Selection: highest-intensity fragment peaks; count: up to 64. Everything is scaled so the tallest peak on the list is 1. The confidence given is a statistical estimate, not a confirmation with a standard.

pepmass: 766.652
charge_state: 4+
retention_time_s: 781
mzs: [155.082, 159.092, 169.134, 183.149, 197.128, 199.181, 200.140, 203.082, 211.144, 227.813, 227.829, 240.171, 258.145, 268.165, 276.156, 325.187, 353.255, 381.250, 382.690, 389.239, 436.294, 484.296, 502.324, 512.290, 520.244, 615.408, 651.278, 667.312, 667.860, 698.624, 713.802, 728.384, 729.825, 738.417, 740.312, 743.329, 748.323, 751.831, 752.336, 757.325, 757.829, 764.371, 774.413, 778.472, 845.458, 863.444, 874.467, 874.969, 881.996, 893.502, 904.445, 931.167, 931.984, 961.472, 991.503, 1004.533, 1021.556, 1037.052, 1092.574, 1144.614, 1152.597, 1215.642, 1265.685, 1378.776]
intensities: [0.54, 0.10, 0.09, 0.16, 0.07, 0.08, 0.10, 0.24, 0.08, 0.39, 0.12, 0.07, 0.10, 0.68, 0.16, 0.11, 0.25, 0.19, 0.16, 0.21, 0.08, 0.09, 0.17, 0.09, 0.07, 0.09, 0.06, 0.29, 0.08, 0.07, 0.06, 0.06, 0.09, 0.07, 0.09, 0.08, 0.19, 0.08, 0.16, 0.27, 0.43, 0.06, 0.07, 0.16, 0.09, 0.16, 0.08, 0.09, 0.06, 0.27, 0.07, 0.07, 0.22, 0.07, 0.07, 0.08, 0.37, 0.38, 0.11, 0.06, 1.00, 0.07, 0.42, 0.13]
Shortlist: {"NKGGYFPVQPIDSLVDIRSEMVQTLEK": "90%"}
Elemental formula: C136H219N35O43S; Monoisotopic mass: 3062.5747 Da; Bond coverage: 9 of 26; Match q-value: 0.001; Neutral mass: 3062.579 Da
Assigned peaks:
mz,ion
258.145,y2-H2O
276.156,y2
382.690,b7++
389.239,y3
667.312,b6
764.371,b7
774.413,y13++
863.444,b8
874.467,y15++
874.969,y15++ M+1
931.984,y16++
991.503,b9
1037.052,y18++
1092.574,y19-NH3++

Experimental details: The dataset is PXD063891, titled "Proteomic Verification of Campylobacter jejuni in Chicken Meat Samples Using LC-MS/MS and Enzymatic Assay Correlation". Material from Campylobacter jejuni was analysed. Experimental condition: material: bacterial colonies isolated from retail chicken meat; medium: selective agar, microaerobic, 37 °C; extract: whole-cell lysate, in-gel trypsin digest. Protein cleavage by trypsin. Data were collected on Orbitrap Exploris 240.